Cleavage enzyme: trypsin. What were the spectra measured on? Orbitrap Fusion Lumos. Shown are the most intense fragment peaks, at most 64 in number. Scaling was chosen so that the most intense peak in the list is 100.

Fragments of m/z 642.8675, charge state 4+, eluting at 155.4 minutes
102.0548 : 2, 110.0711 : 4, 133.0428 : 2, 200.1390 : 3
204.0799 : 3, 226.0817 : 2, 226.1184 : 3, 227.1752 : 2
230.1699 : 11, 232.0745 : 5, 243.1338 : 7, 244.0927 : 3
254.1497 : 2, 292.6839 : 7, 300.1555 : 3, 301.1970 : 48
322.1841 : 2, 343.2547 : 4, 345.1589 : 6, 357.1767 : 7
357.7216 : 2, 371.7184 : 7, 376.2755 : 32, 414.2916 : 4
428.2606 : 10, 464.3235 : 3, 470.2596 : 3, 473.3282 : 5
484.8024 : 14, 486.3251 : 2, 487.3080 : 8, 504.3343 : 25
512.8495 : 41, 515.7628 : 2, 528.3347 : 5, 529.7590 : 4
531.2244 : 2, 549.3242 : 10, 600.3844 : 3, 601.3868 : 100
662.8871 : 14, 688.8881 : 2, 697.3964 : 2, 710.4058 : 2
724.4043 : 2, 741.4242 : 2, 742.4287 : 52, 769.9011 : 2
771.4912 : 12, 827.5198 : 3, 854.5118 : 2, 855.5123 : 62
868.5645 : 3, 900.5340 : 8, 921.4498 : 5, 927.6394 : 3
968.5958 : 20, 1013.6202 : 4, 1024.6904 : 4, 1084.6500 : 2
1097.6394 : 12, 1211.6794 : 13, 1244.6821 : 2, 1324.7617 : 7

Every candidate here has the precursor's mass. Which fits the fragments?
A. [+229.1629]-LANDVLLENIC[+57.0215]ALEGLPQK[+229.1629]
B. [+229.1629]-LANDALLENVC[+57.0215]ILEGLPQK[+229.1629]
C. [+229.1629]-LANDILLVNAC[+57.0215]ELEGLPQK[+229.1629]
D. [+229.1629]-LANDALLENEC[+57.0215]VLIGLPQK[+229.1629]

A: [+229.1629]-LANDVLLENIC[+57.0215]ALEGLPQK[+229.1629].

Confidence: confident
Peaks accounted for: immonium E (102.0548) | immonium C(cam) (133.0428) | int C[+57.0215]A-CO (204.0799) | int EN-H2O (226.0817) | int PQ (226.1184) | int LL (227.1752) | intact tag (230.1699) | int C[+57.0215]A (232.0745) | int LE (243.1338) | int EN (244.0927) | y3-NH3++ (292.6839) | int LEG (300.1555) | y3++ (301.1970) | b1 (343.2547) | int IC[+57.0215]A (345.1589) | int LEN (357.1767) | y1 (376.2755) | b2 (414.2916) | int LLEN (470.2596) | y2-H2O (486.3251) | y2-NH3 (487.3080) | y2 (504.3343) | b3 (528.3347) | y3 (601.3868) | b5 (742.4287) | y5 (771.4912) | a6 (827.5198) | b6 (855.5123) | y6 (900.5340) | b7 (968.5958) | y7 (1013.6202) | y8 (1084.6500) | b8 (1097.6394) | b9 (1211.6794) | y9 (1244.6821) | b10 (1324.7617)